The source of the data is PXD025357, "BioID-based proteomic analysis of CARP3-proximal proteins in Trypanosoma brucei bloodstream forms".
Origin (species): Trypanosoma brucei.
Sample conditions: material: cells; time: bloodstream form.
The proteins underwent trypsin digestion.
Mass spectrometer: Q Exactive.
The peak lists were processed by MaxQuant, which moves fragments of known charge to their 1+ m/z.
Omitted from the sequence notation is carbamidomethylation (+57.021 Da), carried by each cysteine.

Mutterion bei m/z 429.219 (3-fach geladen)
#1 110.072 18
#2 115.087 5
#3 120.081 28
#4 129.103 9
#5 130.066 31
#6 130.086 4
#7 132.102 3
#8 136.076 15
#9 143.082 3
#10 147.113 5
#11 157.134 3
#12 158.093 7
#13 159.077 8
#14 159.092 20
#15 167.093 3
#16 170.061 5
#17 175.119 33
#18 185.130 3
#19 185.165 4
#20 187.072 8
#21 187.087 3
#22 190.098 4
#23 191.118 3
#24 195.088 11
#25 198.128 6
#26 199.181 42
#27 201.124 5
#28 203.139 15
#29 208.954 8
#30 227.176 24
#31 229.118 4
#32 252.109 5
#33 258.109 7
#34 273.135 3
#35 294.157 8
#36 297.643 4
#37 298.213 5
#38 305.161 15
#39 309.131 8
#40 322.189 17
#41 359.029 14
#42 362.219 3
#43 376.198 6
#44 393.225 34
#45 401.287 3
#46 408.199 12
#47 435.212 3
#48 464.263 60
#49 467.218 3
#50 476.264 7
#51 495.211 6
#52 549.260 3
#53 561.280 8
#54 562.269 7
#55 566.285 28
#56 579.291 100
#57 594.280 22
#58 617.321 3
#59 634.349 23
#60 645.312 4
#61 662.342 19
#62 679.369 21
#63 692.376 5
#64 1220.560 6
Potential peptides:
1. VGHNWLDAAFR (99%)
Chemical formula: C59H84N18O15
Intensity explained: 63%
Cleavages seen: 8 of 10
From protein: EF-hand domain-containing family member C2 (Tb05.26K5.190, Q57ZX1)
Residues: 30-40
Organism: Trypanosoma brucei
Annotation: 110.072 is immonium H, 115.087 is int AA-CO, 120.081 is immonium F, 129.103 is a(2), 143.082 is int AA, 158.093 is y(1)-NH3, 159.077 is int DA-CO, 159.092 is immonium W, 167.093 is int GH-CO, 175.119 is y(1), 187.072 is int DA, 195.088 is int GH, 201.124 is int LD-CO, 229.118 is int LD, 252.109 is int HN, 258.109 is int DAA, 294.157 is b(3), 297.643 is b(5) 2+, 305.161 is y(2)-NH3, 309.131 is int GHN, 322.189 is y(2), 376.198 is y(3)-NH3, 393.225 is y(3), 408.199 is b(4), 464.263 is y(4), 495.211 is int GHNW, 561.280 is y(5)-H2O, 562.269 is y(5)-NH3, 566.285 is a(5), 579.291 is y(5), 594.280 is b(5), 692.376 is y(6)